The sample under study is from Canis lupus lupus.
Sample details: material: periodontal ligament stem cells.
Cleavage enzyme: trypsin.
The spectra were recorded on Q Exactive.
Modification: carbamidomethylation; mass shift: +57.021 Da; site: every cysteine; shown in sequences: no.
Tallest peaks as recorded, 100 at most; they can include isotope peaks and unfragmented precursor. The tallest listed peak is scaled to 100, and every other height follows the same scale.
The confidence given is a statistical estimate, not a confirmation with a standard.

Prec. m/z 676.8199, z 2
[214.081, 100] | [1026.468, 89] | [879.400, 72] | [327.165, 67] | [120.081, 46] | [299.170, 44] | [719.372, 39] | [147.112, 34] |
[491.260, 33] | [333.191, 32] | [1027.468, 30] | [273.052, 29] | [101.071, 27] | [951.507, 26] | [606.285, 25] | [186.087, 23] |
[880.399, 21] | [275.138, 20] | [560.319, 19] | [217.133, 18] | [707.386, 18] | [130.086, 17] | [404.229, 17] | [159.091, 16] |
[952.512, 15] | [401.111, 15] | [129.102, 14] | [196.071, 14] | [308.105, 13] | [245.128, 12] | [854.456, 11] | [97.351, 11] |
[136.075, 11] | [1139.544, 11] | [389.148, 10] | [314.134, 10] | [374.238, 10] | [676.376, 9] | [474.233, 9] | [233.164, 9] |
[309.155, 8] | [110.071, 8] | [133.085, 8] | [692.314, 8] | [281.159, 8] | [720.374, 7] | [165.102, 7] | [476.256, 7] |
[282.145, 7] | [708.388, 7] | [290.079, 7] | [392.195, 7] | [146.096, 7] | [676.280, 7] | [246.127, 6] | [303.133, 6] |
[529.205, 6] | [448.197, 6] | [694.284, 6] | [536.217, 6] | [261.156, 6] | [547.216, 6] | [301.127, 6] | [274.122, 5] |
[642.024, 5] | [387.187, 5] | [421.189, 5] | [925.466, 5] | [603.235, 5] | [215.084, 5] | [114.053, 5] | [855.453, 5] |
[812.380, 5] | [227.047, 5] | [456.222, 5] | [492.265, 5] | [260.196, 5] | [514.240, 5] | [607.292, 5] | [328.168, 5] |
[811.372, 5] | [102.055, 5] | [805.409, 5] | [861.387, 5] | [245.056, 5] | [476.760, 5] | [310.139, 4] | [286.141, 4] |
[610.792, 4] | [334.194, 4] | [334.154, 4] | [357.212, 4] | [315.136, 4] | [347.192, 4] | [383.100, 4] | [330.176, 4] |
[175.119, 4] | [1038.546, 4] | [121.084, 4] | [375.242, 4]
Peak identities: 147.112 y1 | 333.191 y2 | 404.229 y3 | 491.260 y4 | 606.285 y5 | 719.372 y6 | 879.400 y7 | 1026.468 y8 | 1139.544 y9 | 214.081 b2 | 327.165 b3 | 474.233 b4 | 129.102 y1-H2O | 130.086 y1-NH3 | 861.387 y7-H2O | 196.071 b2-H2O | 309.155 b3-H2O | 310.139 b3-NH3 | 456.222 b4-H2O | 186.087 a2 | 299.170 a3 | 246.127 int. CL-CO | 274.122 int. CL | 308.105 int. FC | 387.187 int. LDSA | 389.148 int. CLD | 421.189 int. LFC | 536.217 int. FCLD | 120.081 imm(F) | 159.091 imm(W) | 121.084 imm(F) isotope | 215.084 b2 isotope | 328.168 b3 isotope | 334.194 y2 isotope | 492.265 y4 isotope | 607.292 y5 isotope | 720.374 y6 isotope | 880.399 y7 isotope | 1027.468 y8 isotope
First choice: (fo)-NALFCLDSAWK
P(correct): 70%